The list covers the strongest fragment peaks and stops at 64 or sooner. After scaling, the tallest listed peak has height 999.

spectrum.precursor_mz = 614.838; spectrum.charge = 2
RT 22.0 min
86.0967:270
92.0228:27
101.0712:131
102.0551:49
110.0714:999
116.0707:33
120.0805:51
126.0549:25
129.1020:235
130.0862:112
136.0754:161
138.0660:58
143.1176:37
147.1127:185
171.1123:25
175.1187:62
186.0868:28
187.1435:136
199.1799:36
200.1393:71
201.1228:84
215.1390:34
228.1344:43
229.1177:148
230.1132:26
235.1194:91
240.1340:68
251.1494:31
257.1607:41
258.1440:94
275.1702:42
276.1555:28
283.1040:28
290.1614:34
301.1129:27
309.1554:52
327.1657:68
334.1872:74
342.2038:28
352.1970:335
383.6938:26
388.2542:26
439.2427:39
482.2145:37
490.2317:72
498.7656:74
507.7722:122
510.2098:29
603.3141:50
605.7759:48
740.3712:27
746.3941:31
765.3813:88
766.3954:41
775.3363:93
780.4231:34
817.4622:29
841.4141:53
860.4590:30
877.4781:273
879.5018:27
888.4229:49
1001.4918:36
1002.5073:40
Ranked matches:
1. TLHPTQYLQK (prob. 0.99)
Formula: C56H89N15O16
Monoisotopic mass: 1227.6612 Da
Explained intensity: 71%
Cleavages seen: 6 of 9
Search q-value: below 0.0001
Measured neutral mass: 1227.661 Da
Order not fixed by the main ion series: T1-L2, T5-Y7
Peak assignments:
147.1127 → y1
275.1702 → y2
388.2542 → y3
780.4231 → y6
877.4781 → y7
439.2427 → y7^2
507.7722 → y8^2
215.1390 → b2
352.1970 → b3
841.4141 → b7
129.1020 → y1-18
130.0862 → y1-17
257.1607 → y2-18
258.1440 → y2-17
860.4590 → y7-17
498.7656 → y8-18^2
334.1872 → b3-18
187.1435 → a2
230.1132 → internal TQ
235.1194 → internal HP
251.1494 → internal LH
309.1554 → internal PTQ-18
327.1657 → internal PTQ
490.2317 → internal PTQY
603.3141 → internal PTQYL
86.0967 → imm(L/I)
101.0712 → imm(Q)
110.0714 → imm(H)
136.0754 → imm(Y)

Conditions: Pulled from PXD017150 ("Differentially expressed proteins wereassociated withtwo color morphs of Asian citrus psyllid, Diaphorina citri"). The origin of the sample is Diaphorina citri. The study compares protein profiles of blue and non-blue (gray and yellow) color morphs of the Asian citrus psyllid, which differ in flight capacity and in how efficiently they transmit the Huanglongbing-associated bacterium. It also asks how infection with that bacterium changes the abundance of immunity-related proteins in each morph. The proteins underwent trypsin digestion. Run on Q Exactive.